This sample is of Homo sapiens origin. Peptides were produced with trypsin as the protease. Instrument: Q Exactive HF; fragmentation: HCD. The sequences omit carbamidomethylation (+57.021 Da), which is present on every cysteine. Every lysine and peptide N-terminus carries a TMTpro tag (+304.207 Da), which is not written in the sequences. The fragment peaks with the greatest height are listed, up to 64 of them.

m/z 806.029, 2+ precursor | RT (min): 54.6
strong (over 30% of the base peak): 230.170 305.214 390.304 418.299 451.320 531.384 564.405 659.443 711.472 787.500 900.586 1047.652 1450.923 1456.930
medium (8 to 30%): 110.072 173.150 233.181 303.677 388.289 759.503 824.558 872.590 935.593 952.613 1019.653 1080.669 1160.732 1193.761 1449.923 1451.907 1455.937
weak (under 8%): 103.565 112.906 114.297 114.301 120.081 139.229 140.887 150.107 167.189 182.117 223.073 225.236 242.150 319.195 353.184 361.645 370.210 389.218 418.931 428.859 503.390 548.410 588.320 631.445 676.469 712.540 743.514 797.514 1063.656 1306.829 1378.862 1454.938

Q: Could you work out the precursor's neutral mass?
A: M = (m/z − 1.00728) × 2 = 1610.043 Da.

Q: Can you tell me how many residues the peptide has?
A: Its length is 8 residues.

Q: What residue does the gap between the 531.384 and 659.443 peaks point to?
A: It works out to 128.059, which fits glutamine (Q) (residue mass 128.059).

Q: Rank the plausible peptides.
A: LLQQLFLK (firm)

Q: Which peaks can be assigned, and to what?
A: y1 = 451.320 | y2 = 564.405 | y3 = 711.472 | y4 = 824.558 | y5 = 952.613 | y6 = 1080.669 | y7 = 1193.761 | b1 = 418.299 | b2 = 531.384 | b3 = 659.443 | b4 = 787.500 | b5 = 900.586 | b6 = 1047.652 | b7 = 1160.732 | y5-NH3 = 935.593 | y6-NH3 = 1063.656 | a1 = 390.304 | a2 = 503.390 | a3 = 631.445 | a4 = 759.503 | a5 = 872.590 | a6 = 1019.653 | prec-NH3(2+) = 797.514 | internal LQ = 242.150 | internal LQQ = 370.210 | internal QLF = 389.218 | F immonium = 120.081 | whole tag = 305.214

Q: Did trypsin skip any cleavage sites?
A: Count: 0.

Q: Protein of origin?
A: BRCA2 and CDKN1A-interacting protein (BCCIP, Q9P287), residues 77 to 84.

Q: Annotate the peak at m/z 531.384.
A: What appears at m/z 531.384 is b2, namely the first 2 residues (LL), charge 1+.